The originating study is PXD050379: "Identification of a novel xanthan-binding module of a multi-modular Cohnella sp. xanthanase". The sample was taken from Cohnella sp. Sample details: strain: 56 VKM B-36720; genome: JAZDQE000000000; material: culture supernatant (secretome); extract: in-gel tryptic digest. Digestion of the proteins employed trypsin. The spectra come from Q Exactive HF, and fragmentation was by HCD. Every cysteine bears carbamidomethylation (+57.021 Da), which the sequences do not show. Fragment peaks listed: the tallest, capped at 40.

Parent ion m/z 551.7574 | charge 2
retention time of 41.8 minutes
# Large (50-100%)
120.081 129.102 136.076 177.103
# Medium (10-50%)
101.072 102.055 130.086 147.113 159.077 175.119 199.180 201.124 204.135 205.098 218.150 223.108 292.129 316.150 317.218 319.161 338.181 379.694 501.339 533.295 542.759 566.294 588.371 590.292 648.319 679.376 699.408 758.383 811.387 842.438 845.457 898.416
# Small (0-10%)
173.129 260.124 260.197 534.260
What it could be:
1. GFSYDTIDGK	99%
Monoisotopic mass: 1101.4979 Da | Intensity explained: 61% | Backbone bonds with an ion: 7 of 9 | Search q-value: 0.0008 | Precursor neutral mass: 1101.500 Da | Order not fixed by the main ion series: G1-F2, T6-I7
Fragment assignments: 147.113 y1, 204.135 y2, 319.161 y3, 533.295 y5, 648.319 y6, 811.387 y7, 898.416 y8, 205.098 b2, 292.129 b3, 129.102 y1-H2O, 130.086 y1-NH3, 316.150 y6-NH3++, 177.103 a2, 120.081 Imm-F, 136.076 Imm-Y